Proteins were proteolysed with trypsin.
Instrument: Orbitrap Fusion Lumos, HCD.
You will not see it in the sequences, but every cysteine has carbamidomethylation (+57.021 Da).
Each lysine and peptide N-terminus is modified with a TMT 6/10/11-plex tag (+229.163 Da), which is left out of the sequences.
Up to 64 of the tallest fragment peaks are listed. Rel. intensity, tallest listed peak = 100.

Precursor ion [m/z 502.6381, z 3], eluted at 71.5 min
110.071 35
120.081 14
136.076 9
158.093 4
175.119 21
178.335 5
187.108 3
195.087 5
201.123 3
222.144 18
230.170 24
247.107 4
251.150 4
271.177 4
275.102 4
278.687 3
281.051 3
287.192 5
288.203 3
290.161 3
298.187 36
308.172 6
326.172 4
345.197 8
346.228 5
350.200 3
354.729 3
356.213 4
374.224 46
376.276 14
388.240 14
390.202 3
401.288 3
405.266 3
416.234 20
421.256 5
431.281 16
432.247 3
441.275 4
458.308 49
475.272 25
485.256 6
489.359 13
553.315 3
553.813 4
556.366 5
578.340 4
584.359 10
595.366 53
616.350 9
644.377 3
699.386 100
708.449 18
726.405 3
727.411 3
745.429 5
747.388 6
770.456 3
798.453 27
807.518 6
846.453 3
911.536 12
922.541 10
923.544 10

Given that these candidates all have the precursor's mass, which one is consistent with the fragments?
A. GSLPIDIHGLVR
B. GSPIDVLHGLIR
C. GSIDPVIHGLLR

B (GSPIDVLHGLIR). Looking at matched b and y ions, we get 5 for A, 17 for B and 15 for C.

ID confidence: 0.99
Identified fragments:
m/z 110.071: imm H
m/z 158.093: y_1-NH3
m/z 175.119: y_1
m/z 195.087: HG internal
m/z 230.170: whole tag
m/z 251.150: LH internal
m/z 271.177: y_2-NH3
m/z 287.192: b_1
m/z 288.203: y_2
m/z 298.187: y_5^2
m/z 308.172: LHG internal
m/z 326.172: PID internal
m/z 346.228: a_2
m/z 354.729: y_6^2
m/z 356.213: b_2-H2O
m/z 374.224: b_2
m/z 401.288: y_3
m/z 421.256: LHGL internal
m/z 458.308: y_4
m/z 553.315: b_9^2
m/z 553.813: b_9^2 M+1
m/z 556.366: a_4
m/z 578.340: y_5-NH3
m/z 584.359: b_4
m/z 595.366: y_5
m/z 699.386: b_5
m/z 708.449: y_6
m/z 770.456: a_6
m/z 798.453: b_6
m/z 807.518: y_7
m/z 911.536: b_7
m/z 922.541: y_8
m/z 923.544: y_8 M+1